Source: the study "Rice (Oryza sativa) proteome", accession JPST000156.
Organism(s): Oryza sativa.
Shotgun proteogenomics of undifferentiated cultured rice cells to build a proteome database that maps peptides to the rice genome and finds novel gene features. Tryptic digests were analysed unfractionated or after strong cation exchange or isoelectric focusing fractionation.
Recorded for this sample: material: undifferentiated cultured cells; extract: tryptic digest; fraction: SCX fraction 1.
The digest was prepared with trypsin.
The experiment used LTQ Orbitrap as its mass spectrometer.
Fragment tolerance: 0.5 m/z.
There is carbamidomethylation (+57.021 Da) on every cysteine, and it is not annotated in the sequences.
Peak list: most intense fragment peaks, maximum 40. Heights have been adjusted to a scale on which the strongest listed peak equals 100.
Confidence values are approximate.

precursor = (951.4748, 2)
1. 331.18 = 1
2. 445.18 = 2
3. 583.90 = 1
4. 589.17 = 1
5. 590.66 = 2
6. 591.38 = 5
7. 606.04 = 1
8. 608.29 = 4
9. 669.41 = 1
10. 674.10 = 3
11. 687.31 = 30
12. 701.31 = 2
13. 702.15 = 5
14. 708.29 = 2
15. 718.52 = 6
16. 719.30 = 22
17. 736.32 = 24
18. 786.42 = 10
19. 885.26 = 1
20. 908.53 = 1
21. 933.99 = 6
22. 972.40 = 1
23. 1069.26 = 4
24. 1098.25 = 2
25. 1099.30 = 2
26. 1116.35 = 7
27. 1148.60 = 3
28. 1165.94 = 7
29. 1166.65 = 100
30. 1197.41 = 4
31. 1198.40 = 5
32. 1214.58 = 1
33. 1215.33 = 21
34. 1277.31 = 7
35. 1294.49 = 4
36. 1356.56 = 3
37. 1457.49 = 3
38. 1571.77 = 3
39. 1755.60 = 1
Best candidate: CGINYQPPSVVPSGDLAK (99%)
PTMs: only the fixed ones; Molecular formula: C83H132N22O27S; Precursor mass error: -0.1 ppm; Share of listed intensity explained: 79%; Cleavages seen: 5 of 17; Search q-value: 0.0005; Observed mass: 1900.935 Da; Residues whose order the peaks leave open: C1-N4, P7-V10, P12-K18
Explained peaks:
445.18	b4
591.38	b5-NH3
608.29	b5
687.31	y7
708.29	a6
719.30	b6-NH3
736.32	b6
786.42	y8
1099.30	b10-NH3
1116.35	b10
1148.60	y12-H2O
1166.65	y12
1197.41	b11-H2O
1198.40	b11-NH3
1215.33	b11
1457.49	y14